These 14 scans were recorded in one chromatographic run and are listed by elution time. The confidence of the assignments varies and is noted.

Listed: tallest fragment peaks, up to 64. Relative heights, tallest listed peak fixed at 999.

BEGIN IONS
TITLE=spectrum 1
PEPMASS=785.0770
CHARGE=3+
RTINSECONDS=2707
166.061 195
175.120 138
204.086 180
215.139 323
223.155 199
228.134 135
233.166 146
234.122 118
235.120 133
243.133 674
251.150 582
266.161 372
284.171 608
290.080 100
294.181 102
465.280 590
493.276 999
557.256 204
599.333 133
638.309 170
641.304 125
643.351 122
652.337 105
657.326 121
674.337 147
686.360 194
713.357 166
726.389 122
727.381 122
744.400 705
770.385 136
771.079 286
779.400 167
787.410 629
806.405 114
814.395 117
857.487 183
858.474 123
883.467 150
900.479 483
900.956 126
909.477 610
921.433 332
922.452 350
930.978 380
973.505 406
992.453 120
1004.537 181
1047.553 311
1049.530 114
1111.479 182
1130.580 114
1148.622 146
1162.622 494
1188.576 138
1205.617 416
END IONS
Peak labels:
ion	m/z
y(2) +HK	284.17
y(5) +SGK(carb)	599.33
y(6) +S	686.36
y(7) +T	787.41
y(8) +I	900.48
y(9) +F	1047.55
y(10) +T	1148.62
y(17)(2+)	930.98
b(2) +LE	243.13
b(4) +IH	493.28
b(7) +PTD	806.41
b(8) +D	921.43
b(9) +K	1049.53
b(11) +VG	1205.62
b(13)(2+) +TF	727.38
y(2)-18	266.16
y(7)-17	770.39
y(8)-17	883.47
y(17)-17(2+)	922.45
b(10)-18	1130.58
b(11)-17	1188.58
a(2)	215.14
a(4)	465.28
prec-17(3+)	779.40
int. IH-28	223.16
int. HP	235.12
int. IH	251.15
int. PTDDK	557.26
Peptide: LEIHPTDDKVGTFITSSGK(carb)HK (0.75) / LEIHPTDDK(carb)VGTFITSSGKHK (0.05) / anything else (0.20)
Too few site-determining ions to place the modification firmly.

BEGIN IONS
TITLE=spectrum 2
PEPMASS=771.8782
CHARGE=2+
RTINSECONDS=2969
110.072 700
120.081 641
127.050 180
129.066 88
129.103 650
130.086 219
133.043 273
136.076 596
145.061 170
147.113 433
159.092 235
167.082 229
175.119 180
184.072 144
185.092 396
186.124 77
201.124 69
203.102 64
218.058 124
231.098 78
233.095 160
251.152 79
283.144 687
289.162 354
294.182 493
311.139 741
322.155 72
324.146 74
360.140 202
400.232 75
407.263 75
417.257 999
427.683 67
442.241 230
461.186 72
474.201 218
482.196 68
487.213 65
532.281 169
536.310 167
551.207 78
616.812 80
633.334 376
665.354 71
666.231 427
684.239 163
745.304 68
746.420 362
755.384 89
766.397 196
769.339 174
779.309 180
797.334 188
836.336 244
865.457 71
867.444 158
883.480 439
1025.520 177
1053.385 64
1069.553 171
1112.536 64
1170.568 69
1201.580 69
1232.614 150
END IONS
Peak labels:
ion	m/z
y(1) +K	147.11
y(3) +NR	417.26
y(4) +N(deam)	532.28
y(5) +T	633.33
y(6) +L	746.42
y(7) +H	883.48
y(7)(2+)	442.24
y(8) +W	1069.55
y(9) +Y	1232.61
y(9)(2+)	616.81
b(2) +YF	311.14
b(3) +Y	474.20
b(5) +WH	797.33
y(1)-18	129.10
y(1)-17	130.09
y(3)-17	400.23
y(7)-18	865.46
a(2)	283.14
int. HL	251.15
int. WH	324.15
imm. H	110.07
imm. F	120.08
imm. Y	136.08
imm. W	159.09
Peptide: YFYWHLTN(deam)NRK (0.99)
Calculated monoisotopic mass: 1541.7415 Da

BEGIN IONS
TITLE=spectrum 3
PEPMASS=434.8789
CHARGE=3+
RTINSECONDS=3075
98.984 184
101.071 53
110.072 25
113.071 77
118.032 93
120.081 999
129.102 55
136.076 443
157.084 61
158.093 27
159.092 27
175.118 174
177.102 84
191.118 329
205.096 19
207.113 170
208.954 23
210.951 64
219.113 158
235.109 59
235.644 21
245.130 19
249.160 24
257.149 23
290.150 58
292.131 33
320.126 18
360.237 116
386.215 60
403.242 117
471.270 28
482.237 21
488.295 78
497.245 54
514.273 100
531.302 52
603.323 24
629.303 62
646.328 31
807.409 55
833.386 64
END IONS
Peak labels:
ion	m/z
y(1) +R	175.12
y(3) +GK(carb)	403.24
y(4) +Q	531.30
y(5) +D	646.33
b(2) +AF	219.11
b(3) +A	290.15
y(1)-17	158.09
y(3)-17	386.22
y(4)-17	514.27
y(5)-17	629.30
y(7)-17	833.39
a(2)	191.12
int. GF-28	177.10
int. GF	205.10
int. AY-28	207.11
int. AY	235.11
int. AYG	292.13
int. GFD	320.13
imm. Q	101.07
imm. F	120.08
imm. Y	136.08
Peptide: AFAYGFDQGK(carb)R (0.90)
Calculated monoisotopic mass: 1301.6153 Da

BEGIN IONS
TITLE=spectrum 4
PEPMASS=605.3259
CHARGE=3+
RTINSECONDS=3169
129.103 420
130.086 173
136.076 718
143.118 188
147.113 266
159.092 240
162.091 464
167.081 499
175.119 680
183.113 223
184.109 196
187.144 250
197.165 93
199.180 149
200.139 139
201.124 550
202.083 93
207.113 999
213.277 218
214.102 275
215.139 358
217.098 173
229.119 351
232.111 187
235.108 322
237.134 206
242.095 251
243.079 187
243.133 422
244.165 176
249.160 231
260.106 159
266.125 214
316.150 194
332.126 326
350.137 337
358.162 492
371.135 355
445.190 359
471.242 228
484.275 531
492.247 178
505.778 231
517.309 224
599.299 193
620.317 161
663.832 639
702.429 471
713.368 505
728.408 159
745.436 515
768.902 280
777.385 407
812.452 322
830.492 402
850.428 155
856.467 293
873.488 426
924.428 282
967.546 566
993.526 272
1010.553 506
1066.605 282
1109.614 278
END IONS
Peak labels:
ion	m/z
y(1) +R	175.12
y(4) +TLQ	517.31
y(6) +GK(carb)	745.44
y(7) +Q	873.49
y(8) +H	1010.55
y(8)(2+)	505.78
y(9) +V	1109.61
b(2) +FS	235.11
b(3) +D	350.14
b(8)(2+)	471.24
y(6)-17	728.41
y(7)-17	856.47
y(8)-17	993.53
b(2)-18	217.10
b(3)-18	332.13
a(2)	207.11
int. SDL	316.15
int. DLE	358.16
int. SDLE	445.19
Peptide: FSDLEIVHQGK(carb)TLQR (0.90)
Calculated monoisotopic mass: 1812.9482 Da

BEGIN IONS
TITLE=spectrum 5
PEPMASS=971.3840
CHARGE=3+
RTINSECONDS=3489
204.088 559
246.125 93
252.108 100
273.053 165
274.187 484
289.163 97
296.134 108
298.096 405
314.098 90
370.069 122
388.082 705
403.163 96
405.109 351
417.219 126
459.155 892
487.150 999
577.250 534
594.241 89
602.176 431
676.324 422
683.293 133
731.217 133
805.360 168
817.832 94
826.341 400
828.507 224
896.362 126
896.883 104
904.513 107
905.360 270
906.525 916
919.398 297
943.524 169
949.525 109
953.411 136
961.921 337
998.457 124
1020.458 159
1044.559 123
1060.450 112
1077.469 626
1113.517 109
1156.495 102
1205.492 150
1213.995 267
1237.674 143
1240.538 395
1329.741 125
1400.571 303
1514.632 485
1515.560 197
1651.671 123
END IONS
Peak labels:
ion	m/z
y(2) +NR	289.16
y(3) +Q	417.22
y(4) +C(cam)	577.25
y(5) +V	676.32
y(6) +E	805.36
y(7) +N	919.40
y(8) +T	1020.46
y(9) +G	1077.47
y(10) +Y	1240.54
y(11) +C(cam)	1400.57
y(12) +N	1514.63
y(13) +H	1651.67
y(13)(2+)	826.34
y(15)(2+) +GT	905.36
y(16)(2+) +I	961.92
b(2) +C(pyrocam)E	273.05
b(3) +D	388.08
b(4) +V	487.15
b(5) +D	602.18
b(6) +E	731.22
y(9)-17	1060.45
y(13)-17(2+)	817.83
y(15)-18(2+)	896.36
y(16)-17(2+)	953.41
b(3)-18	370.07
a(4)	459.16
int. HN	252.11
int. GTH	296.13
int. DEC(cam)	405.11
Peptide: C(pyrocam)EDVDEC(cam)VIGTHNC(cam)YGTNEVC(cam)QNR (0.75) / anything else (0.25)

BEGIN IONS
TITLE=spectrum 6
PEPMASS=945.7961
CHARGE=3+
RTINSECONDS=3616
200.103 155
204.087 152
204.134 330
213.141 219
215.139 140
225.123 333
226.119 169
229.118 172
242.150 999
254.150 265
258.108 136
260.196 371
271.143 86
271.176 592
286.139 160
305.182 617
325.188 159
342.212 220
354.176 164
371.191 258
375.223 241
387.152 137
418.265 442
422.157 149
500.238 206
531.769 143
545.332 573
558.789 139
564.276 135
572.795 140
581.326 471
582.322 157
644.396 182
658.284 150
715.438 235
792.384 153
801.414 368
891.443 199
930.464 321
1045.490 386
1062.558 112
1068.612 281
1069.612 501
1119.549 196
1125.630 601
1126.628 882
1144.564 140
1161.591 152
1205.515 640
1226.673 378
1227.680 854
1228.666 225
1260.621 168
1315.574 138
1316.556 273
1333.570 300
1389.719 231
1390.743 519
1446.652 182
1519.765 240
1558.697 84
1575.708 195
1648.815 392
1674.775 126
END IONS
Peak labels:
ion	m/z
y(2) +GK	204.13
y(3) +T	305.18
y(4) +L	418.27
y(5) +Y	581.33
y(7) +GY	801.41
y(8) +E	930.46
y(9) +D	1045.49
y(10) +C(cam)	1205.52
y(11) +Q	1333.57
y(12) +L	1446.65
y(13) +E	1575.71
y(14) +V	1674.78
b(2) +VK(carb)	271.18
b(3) +A	342.21
b(10)(2+)	531.77
b(11) +V	1161.59
b(13) +VE	1389.72
y(11)-18	1315.57
y(11)-17	1316.56
y(11)-18(2+)	658.28
y(13)-17	1558.70
b(2)-17	254.15
b(3)-17	325.19
b(11)-17	1144.56
b(11)-17(2+)	572.80
int. ELQ	371.19
Peptide: VK(carb)ASGNKYGNVVELQC(cam)DEGYYLTGK (0.90)
Calculated monoisotopic mass: 2834.3545 Da

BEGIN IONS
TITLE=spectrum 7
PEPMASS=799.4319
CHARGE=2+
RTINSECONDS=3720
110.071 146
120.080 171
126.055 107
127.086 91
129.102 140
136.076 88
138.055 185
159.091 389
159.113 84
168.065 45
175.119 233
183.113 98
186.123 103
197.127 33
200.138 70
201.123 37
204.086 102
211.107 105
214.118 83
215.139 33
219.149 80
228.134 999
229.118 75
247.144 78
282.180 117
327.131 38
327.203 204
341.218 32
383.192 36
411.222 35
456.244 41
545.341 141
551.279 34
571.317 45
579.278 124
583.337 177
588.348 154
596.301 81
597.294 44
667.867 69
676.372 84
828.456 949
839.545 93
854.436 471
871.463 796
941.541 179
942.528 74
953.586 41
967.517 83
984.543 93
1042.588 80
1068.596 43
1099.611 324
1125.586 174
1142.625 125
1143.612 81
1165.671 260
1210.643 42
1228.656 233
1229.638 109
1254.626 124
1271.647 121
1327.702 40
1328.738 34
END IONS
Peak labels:
ion	m/z
y(1) +R	175.12
y(4) +LK(carb)E	588.35
y(7) +PAD	871.46
y(8) +L	984.54
y(10) +GT	1142.63
y(11) +E	1271.65
b(2) +LN	228.13
b(3) +V	327.20
b(4) +E	456.24
y(4)-17	571.32
y(7)-17	854.44
y(8)-17	967.52
y(10)-17	1125.59
y(11)-17	1254.63
b(2)-17	211.11
b(6)-18	596.30
b(6)-17	597.29
a(2)	200.14
int. NV-28	186.12
int. TL-18	197.13
int. VE-28	201.12
int. NV	214.12
int. TL	215.14
int. VE	229.12
int. LPA	282.18
Peptide: LNVEGTLPADLK(carb)ER (0.85) / anything else (0.15)
Calculated monoisotopic mass: 1596.8471 Da

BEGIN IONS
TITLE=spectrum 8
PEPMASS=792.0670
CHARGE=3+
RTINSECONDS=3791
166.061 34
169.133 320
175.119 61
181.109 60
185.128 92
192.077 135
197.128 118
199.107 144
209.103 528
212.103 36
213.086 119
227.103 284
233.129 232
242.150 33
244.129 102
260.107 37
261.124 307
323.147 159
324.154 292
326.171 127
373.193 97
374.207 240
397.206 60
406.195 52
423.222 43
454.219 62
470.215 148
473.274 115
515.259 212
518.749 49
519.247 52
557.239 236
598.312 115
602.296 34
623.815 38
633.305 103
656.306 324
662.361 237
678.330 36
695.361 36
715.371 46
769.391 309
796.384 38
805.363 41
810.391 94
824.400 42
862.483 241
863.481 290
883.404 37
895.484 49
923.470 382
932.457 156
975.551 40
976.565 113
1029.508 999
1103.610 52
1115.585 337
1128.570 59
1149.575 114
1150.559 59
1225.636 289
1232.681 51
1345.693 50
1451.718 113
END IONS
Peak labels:
ion	m/z
y(3) +YSK	397.21
y(3)(2+)	199.11
y(4) +C(cam)	557.24
y(5) +V	656.31
y(6) +I	769.39
y(7) +Y	932.46
y(8) +P	1029.51
y(8)(2+)	515.26
y(9) +V	1128.57
y(10) +P	1225.64
b(2) +AH	209.10
b(3) +N	323.15
b(11)(2+)	623.82
b(12) +V	1345.69
a(2)	181.11
int. PDI	326.17
int. IVC(cam)	373.19
int. PYI	374.21
int. VPYI	473.27
int. PYIVC(cam)	633.31
Peptide: AHNLKPDISE(co2)PVPYIVC(cam)YSK (0.80) / anything else (0.20)

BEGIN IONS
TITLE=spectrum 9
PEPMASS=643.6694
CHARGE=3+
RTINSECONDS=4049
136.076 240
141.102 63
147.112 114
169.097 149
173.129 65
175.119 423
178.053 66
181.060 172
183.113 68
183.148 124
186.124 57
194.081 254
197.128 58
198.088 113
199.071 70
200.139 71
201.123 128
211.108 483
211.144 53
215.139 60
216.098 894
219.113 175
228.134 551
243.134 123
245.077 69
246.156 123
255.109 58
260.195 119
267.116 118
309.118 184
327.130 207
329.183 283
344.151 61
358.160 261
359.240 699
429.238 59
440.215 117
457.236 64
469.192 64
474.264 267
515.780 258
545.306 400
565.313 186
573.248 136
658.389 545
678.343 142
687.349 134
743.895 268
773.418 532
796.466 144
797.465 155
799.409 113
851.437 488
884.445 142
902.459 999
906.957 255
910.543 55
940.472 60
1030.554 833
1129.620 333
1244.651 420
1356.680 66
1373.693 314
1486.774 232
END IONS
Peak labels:
ion	m/z
y(1) +R	175.12
y(2) +A	246.16
y(3) +I	359.24
y(4) +D	474.26
y(5) +A	545.31
y(6) +L	658.39
y(7) +D	773.42
y(8) +E	902.46
y(9) +K	1030.55
y(9)(2+)	515.78
y(10) +V	1129.62
y(10)(2+)	565.31
y(11) +D	1244.65
y(12) +E	1373.69
y(12)(2+)	687.35
y(13) +L	1486.77
y(13)(2+)	743.90
y(15)(2+) +SQ	851.44
b(2) +VQ	228.13
y(4)-17	457.24
y(8)-18	884.45
y(12)-18(2+)	678.34
y(14)-17(2+)	799.41
y(16)-17(2+)	906.96
b(2)-17	211.11
a(2)	200.14
int. QS-18	198.09
int. LE-28	215.14
int. QS	216.10
int. LE	243.13
int. ED	245.08
int. SQL	329.18
int. LED	358.16
Peptide: VQSQLEDVKEDLADIAR (0.99)
Calculated monoisotopic mass: 1927.9851 Da

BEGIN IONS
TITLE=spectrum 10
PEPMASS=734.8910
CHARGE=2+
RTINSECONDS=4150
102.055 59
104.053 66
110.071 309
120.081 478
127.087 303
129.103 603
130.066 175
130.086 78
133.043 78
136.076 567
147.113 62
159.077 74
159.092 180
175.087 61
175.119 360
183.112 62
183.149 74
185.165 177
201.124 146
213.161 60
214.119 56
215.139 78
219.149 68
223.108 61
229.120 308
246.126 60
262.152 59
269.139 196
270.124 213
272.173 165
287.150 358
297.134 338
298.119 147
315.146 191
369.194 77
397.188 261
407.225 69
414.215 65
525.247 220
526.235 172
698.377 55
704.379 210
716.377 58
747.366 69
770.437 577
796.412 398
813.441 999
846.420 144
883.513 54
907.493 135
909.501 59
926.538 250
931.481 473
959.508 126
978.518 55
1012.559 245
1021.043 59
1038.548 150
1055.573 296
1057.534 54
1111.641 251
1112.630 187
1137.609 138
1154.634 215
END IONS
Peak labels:
ion	m/z
y(1) +R	175.12
y(2) +P	272.17
y(6)	813.44
y(6)(2+)	407.23
y(7) +I	926.54
y(8) +E	1055.57
y(9) +V	1154.63
b(2) +QW	315.15
b(3) +V	414.22
y(6)-17	796.41
y(7)-17	909.50
y(8)-17	1038.55
y(9)-17	1137.61
b(2)-18	297.13
b(2)-17	298.12
b(3)-17	397.19
b(4)-18	525.25
b(4)-17	526.24
a(2)	287.15
int. VE-28	201.12
int. VE	229.12
imm. E	102.06
imm. C(cam)	133.04
imm. W	159.09
Peptide: QWVEIPK(carb)C(cam)IPR (0.90)
Calculated monoisotopic mass: 1467.7657 Da

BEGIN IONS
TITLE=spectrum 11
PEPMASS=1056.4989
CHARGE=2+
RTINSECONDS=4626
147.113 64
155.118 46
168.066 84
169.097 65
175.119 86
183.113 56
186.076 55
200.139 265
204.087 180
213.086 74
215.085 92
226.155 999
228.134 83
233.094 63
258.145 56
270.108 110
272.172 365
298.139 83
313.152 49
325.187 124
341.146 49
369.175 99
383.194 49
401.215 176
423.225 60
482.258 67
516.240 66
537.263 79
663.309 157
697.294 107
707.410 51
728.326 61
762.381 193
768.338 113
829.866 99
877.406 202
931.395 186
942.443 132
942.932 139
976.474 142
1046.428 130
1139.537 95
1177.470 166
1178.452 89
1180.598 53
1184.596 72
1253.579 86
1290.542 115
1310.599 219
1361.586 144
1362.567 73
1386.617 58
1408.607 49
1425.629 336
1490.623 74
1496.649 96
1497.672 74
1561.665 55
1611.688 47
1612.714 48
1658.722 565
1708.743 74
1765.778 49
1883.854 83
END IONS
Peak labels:
ion	m/z
y(1) +K	147.11
y(3) +FE	423.23
y(4) +N	537.26
y(5) +C(cam)	697.29
y(6) +A	768.34
y(7) +Y	931.40
y(12)	1490.62
y(16)(2+)	942.93
b(2) +NL	228.13
b(3) +P	325.19
y(2)-18	258.15
a(2)	200.14
Peptide: NLPTPVDALMEYAC(cam)NFEK (0.75) / anything else (0.25)

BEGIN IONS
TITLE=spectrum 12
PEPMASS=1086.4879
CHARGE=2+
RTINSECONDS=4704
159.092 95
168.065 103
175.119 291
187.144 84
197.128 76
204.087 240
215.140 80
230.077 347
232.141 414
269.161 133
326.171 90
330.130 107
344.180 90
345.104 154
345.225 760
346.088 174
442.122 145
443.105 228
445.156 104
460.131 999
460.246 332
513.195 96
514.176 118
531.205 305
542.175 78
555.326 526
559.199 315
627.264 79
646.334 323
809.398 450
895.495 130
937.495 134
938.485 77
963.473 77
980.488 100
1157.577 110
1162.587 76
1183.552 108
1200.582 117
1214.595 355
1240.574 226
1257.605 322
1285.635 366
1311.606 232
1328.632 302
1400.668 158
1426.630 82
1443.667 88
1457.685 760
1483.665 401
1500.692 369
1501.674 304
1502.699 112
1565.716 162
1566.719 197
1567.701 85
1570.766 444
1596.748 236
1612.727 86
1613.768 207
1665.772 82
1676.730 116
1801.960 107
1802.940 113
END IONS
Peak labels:
ion	m/z
y(1) +R	175.12
y(2) +G	232.14
y(3) +I	345.23
y(4) +D	460.25
y(5) +W	646.33
y(6) +Y	809.40
y(7) +K(carb)	980.49
y(9) +GY	1200.58
y(10) +G	1257.61
y(11) +A	1328.63
y(12) +D	1443.67
y(13) +G	1500.69
y(14) +L	1613.77
b(2) +ND	230.08
b(3) +D	345.10
b(4) +D	460.13
b(5) +V	559.20
y(7)-17	963.47
y(9)-17	1183.55
y(10)-17	1240.57
y(11)-17	1311.61
y(12)-17	1426.63
y(13)-17	1483.67
y(14)-17	1596.75
b(4)-18	442.12
b(4)-17	443.11
b(5)-17	542.18
a(5)	531.21
int. DDV	330.13
int. DDD	346.09
int. DDDV	445.16
imm. W	159.09
Peptide: NDDDVLGDAGGYK(carb)YWDIGR (0.90)
Calculated monoisotopic mass: 2170.9556 Da

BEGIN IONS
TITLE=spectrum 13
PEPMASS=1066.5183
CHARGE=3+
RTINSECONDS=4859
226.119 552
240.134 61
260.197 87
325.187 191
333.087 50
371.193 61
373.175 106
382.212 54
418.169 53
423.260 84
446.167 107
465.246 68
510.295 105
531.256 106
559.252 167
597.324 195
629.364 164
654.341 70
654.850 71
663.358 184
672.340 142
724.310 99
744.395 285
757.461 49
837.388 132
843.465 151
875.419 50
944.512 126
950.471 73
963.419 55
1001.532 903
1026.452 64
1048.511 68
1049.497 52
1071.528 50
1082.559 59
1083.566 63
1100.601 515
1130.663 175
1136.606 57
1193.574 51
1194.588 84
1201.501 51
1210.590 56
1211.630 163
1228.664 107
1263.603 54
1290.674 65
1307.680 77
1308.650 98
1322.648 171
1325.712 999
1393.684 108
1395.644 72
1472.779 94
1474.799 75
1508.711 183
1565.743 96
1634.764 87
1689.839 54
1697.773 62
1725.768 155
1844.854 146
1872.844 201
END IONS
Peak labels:
ion	m/z
y(2) +LK	260.20
y(3) +Y	423.26
y(4) +S	510.30
y(5) +S	597.32
y(6) +F	744.40
y(7) +V	843.47
y(8) +T	944.51
y(9) +G	1001.53
y(10) +V	1100.60
y(11) +Q	1228.66
y(12) +P	1325.71
y(12)(2+)	663.36
y(13) +F	1472.78
y(15) +GC(cam)	1689.84
y(22)(2+)	1263.60
b(4)	373.18
b(5) +W	559.25
b(6) +I	672.34
b(10)	1194.59
b(11) +Q	1322.65
b(12) +A	1393.68
b(13) +D	1508.71
b(14) +G	1565.74
b(15) +C(cam)	1725.77
b(16) +F	1872.84
y(10)-17	1083.57
y(11)-17	1211.63
y(12)-18	1307.68
y(12)-17(2+)	654.85
b(3)-18	240.13
b(9)-18	1048.51
a(5)	531.26
a(15)	1697.77
a(16)	1844.85
int. PQ	226.12
int. PQV	325.19
int. DGC(cam)	333.09
int. PQVG	382.21
int. SGDW	446.17
Peptide: ISGDWILSH(cam)QQADGC(cam)FPQVGTVFSSYLK (0.70) / anything else (0.30)

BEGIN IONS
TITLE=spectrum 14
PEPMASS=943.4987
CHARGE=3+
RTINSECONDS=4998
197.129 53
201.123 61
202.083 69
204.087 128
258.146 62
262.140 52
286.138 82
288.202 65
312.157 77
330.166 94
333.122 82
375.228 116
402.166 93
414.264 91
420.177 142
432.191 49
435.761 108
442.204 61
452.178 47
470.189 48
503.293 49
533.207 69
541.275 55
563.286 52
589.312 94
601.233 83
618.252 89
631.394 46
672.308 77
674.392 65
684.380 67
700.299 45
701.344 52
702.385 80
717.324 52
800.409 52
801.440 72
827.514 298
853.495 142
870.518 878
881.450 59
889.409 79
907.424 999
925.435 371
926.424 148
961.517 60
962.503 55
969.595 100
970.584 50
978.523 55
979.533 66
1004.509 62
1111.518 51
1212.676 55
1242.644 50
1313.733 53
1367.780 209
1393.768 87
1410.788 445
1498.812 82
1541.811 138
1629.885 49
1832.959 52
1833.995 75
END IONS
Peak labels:
ion	m/z
y(2) +LR	288.20
y(3) +S	375.23
y(4) +Q	503.29
y(5) +K(carb)	674.39
y(7) +PV	870.52
y(7)(2+)	435.76
y(8) +V	969.60
y(10) +GW	1212.68
y(11) +T	1313.73
y(12) +P	1410.79
y(13) +M	1541.81
b(3) +DGI	286.14
b(6) +SNM	618.25
b(7) +V	717.32
y(7)-17	853.50
y(12)-17	1393.77
b(5)-17	470.19
b(6)-17	601.23
b(7)-17	700.30
b(13)-17(2+)	701.34
a(3)	258.15
int. ISE-18	312.16
int. ISE	330.17
int. SNM	333.12
int. SNMV	432.19
int. PTGWV	541.28
Peptide: DGISNMVISEIKMPTGWVPVK(carb)QSLR (0.90)
Calculated monoisotopic mass: 2827.4725 Da

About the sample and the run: Species sampled: Dreissena polymorpha. Proteins were proteolysed with trypsin. Instrument = Q Exactive HF.